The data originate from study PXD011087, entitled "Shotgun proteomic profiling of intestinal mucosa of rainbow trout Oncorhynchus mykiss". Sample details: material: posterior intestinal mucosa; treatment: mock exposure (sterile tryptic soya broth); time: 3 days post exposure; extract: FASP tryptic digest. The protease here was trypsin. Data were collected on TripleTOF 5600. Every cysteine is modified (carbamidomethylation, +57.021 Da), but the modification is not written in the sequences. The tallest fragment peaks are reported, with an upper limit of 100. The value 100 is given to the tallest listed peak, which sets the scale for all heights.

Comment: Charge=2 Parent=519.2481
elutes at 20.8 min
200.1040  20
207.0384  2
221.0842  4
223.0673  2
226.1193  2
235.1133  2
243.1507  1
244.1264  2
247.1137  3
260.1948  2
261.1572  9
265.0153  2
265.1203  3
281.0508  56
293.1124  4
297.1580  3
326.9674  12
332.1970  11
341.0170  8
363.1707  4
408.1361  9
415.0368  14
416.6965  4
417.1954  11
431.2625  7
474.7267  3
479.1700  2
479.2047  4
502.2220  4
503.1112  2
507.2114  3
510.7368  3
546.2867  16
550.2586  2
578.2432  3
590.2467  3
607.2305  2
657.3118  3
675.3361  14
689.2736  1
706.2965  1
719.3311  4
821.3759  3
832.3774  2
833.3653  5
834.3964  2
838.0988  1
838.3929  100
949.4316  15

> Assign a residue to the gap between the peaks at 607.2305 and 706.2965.
It works out to 99.0660, which fits valine (V) (residue mass 99.0684).

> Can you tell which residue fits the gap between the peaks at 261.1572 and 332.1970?
Measured gap 71.0398 versus residue mass 71.0371: a match to alanine (A).

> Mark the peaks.
y2 +NK at 261.1572, y3 +A at 332.1970, y4 +V at 431.2625, y5 +D at 546.2867, y6 +E at 675.3361, y7 +Y at 838.3929, b2 +AQ at 200.1040, b3 +Y at 363.1707, b5 +ED at 607.2305, b6 +V at 706.2965, y2-NH3 at 244.1264, y6-H2O at 657.3118, y7-NH3 at 821.3759, y8-NH3 at 949.4316, y8-H2O²⁺ at 474.7267, b6-NH3 at 689.2736, precursor-NH3²⁺ at 510.7368, int YE-CO at 265.1203, int YE at 293.1124, int YEDV at 507.2114

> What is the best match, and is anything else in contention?
AQYEDVANK
Conf.: 0.99

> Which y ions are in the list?
y2, y3, y4, y5, y6 and y7.